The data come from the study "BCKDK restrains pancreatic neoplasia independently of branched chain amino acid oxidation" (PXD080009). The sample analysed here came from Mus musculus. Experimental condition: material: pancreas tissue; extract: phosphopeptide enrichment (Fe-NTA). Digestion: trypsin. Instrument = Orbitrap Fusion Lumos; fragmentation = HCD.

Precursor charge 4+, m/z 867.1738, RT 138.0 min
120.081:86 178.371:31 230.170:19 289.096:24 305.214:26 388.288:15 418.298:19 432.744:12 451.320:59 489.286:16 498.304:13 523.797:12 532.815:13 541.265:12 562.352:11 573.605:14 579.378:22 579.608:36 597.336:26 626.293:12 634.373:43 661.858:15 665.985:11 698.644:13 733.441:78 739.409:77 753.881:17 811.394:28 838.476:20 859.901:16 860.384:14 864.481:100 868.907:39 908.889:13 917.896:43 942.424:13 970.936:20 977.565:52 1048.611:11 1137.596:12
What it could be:
* (tmtpro)-ITDVMIC(cam)AGASGVSSC(cam)MGDSGGPLVC(cam)QK(tmtpro) | 90%
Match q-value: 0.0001
From protein: Chymotrypsinogen B (Ctrb1, Q9CR35)
Position in protein: 194-221
Measured neutral mass: 3464.666 Da
Ions assigned: 864.48 -> b5, 733.44 -> b4, 739.41 -> y3, 451.32 -> y1, 977.57 -> b6, 634.37 -> b3, 305.21 -> whole tag, 289.10 -> int C(cam)Q, 579.38 -> y2, 838.48 -> y4, 418.30 -> b1, 1137.60 -> b7, 562.35 -> y2-NH3, 1048.61 -> y6